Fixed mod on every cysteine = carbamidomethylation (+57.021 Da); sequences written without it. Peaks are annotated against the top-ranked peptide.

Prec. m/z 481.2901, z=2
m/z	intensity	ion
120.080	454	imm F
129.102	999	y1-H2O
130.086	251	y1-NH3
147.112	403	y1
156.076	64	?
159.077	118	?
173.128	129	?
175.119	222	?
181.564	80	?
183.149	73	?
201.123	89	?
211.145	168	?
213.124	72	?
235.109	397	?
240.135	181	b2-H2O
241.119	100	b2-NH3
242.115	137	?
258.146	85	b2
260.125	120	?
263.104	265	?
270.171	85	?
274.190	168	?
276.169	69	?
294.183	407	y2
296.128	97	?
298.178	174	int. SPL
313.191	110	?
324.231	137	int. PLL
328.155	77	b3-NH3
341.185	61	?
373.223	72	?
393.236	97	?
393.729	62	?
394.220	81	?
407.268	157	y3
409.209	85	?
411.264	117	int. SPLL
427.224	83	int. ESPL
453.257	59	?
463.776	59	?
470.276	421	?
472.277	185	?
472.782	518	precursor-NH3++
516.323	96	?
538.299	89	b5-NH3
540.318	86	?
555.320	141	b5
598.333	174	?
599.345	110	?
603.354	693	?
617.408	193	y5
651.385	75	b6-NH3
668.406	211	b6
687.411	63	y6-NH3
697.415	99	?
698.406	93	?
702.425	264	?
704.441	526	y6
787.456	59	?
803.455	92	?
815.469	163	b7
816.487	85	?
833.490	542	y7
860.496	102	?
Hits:
1) KESPLLFK	99%
Chemical formula: C46H76N10O12 | Calculated mass: 960.5644 Da | Precursor mass error: +1.3 ppm | Share of listed intensity explained: 52% | Cleavages seen: 6 of 7 | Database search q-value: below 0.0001 | Protein: Moesin (MSN, P26038) | Order not shown by the fragments: P4-L5
Probably mixed in: TGTVSLEVR, 2+, precursor 481.27. Ions: 159.077 b2 | 175.119 y1 | 260.125 b3 | 274.190 y2 | 603.354 y5 | 702.425 y6 | 860.496 y8

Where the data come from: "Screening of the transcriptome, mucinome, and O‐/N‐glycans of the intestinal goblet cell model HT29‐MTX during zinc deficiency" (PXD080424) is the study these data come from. The origin of the sample is Homo sapiens. Digestion: trypsin. Measured on Orbitrap Eclipse (HCD).